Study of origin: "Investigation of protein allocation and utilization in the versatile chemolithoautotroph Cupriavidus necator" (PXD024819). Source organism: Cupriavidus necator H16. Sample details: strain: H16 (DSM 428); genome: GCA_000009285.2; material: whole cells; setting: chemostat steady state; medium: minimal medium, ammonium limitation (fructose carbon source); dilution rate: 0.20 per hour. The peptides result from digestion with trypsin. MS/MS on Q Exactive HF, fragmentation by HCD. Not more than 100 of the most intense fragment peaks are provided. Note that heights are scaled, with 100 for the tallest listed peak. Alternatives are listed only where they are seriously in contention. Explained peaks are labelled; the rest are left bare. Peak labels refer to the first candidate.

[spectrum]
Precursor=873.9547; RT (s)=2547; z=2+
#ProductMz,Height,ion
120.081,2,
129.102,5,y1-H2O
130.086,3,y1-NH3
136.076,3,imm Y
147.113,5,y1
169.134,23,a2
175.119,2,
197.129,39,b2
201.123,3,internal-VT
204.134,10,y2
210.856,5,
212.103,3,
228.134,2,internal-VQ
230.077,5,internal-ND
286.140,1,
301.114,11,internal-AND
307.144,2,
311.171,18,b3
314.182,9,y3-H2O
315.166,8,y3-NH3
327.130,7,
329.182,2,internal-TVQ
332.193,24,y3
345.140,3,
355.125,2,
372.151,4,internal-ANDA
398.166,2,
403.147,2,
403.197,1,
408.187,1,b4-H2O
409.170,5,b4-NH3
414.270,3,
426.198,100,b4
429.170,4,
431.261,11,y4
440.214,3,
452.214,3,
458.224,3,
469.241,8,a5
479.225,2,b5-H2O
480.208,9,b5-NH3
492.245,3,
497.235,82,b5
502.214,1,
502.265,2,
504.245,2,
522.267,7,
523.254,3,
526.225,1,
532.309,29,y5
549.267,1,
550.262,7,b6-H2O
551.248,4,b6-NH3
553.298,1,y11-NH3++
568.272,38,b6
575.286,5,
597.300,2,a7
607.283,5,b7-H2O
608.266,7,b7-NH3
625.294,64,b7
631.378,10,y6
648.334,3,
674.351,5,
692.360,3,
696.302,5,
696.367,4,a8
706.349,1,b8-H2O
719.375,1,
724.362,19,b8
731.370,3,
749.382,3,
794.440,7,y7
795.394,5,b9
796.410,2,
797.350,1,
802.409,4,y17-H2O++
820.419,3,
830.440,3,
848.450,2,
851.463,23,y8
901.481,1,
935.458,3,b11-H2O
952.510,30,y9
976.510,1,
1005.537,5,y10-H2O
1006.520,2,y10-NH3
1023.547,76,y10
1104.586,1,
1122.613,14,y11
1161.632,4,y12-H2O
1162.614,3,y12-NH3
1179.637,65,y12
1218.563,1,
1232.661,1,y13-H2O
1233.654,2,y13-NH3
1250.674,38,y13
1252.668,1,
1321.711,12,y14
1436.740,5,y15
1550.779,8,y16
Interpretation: [+26.0157]-VANDAAGVATGYVTVQGK
ID confidence: 55%